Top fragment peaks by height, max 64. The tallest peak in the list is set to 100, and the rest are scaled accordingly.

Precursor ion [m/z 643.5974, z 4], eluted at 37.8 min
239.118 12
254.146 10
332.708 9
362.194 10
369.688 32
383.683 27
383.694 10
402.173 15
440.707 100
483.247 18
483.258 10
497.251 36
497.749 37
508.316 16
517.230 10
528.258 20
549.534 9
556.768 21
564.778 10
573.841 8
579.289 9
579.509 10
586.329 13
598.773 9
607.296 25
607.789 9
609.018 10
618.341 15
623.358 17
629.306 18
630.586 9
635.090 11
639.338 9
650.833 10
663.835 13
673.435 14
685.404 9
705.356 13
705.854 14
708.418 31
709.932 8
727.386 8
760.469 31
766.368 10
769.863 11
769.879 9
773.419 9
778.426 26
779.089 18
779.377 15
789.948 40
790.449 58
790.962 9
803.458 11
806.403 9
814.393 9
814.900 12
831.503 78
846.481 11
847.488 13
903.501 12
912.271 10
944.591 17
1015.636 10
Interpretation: THYNLHNLYGLTEAIASSRALVK
Reliability: confident
Calculated mass: 2570.3605 Da
Precursor mass error: -0.0 ppm
Matched intensity: 68%
Bond coverage: 15 of 22
From protein: Lysosomal alpha-glucosidase (Gaa, P70699)
Species: Mus musculus
Order not shown by the fragments: N4-L5, T12-E13, S18-K23
Identified fragments:
239.118 12 b2
254.146 10 unknown
332.708 9 unknown
362.194 10 unknown
369.688 32 unknown
383.683 27 b6 2+
383.694 10 unknown
402.173 15 b3
440.707 100 b7 2+
483.247 18 unknown
483.258 10 unknown
497.251 36 b8 2+
497.749 37 b8 2+ iso1
508.316 16 y10 2+
517.230 10 unknown
528.258 20 int HYNL
549.534 9 unknown
556.768 21 unknown
564.778 10 unknown
573.841 8 unknown
579.289 9 unknown
579.509 10 unknown
586.329 13 unknown
598.773 9 b10-NH3 2+
607.296 25 b10 2+
607.789 9 unknown
609.018 10 unknown
618.341 15 y22 4+
623.358 17 y12 2+
629.306 18 b5
630.586 9 unknown
635.090 11 unknown
639.338 9 parent-NH3 4+
650.833 10 unknown
663.835 13 b11 2+
673.435 14 y6
685.404 9 unknown
705.356 13 b12-H2O 2+
705.854 14 b12-NH3 2+
708.418 31 y14 2+
709.932 8 unknown
727.386 8 unknown
760.469 31 y7
766.368 10 b6
769.863 11 unknown
769.879 9 b13-H2O 2+
773.419 9 unknown
778.426 26 y21 3+
779.089 18 unknown
779.377 15 unknown
789.948 40 y15 2+
790.449 58 y15 2+ iso1
790.962 9 unknown
803.458 11 unknown
806.403 9 unknown
814.393 9 b14 2+
814.900 12 b14 2+ iso1
831.503 78 y8
846.481 11 y16 2+
847.488 13 unknown
903.501 12 y17 2+
912.271 10 unknown
944.591 17 y9
1015.636 10 y10

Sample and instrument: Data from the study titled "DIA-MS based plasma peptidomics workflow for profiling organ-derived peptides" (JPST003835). Species: Mus musculus. Recorded for this sample: material: muscle; extract: endogenous peptide extract. Peptides analyzed as is, no protease digest. Spectra were acquired on timsTOF HT.